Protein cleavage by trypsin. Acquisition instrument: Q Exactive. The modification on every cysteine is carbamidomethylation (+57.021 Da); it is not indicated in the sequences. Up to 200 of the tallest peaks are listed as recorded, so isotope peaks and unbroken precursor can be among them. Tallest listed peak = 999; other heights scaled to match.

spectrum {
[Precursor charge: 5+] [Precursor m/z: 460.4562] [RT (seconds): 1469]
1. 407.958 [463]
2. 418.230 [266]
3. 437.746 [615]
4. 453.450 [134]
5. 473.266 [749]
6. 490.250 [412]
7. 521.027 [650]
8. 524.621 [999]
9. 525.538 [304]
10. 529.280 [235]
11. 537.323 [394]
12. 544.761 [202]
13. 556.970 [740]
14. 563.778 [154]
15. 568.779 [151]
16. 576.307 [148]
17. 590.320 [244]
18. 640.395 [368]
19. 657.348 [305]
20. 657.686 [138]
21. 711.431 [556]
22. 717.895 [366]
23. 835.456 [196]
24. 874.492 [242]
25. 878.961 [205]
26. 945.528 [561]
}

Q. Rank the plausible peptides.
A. TVKDVSPHDFVKAYASHLKR
Match confidence: 99%
Other possibilities: none

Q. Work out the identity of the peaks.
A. 524.621 [y_13+++], 473.266 [y_8++], 556.970 [y_14+++], 437.746 [y_7++], 945.528 [y_8], 711.431 [y_6], 490.250 [b_9++], 537.323 [y_9++], 640.395 [y_5], 717.895 [y_12++], 657.348 [y_17+++], 874.492 [y_7], 563.778 [b_10++], 657.686 [y_17+++ iso1]

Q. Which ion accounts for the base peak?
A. m/z 524.621 is y_13+++: the last 13 residues (HDFVKAYASHLKR), charge 3+.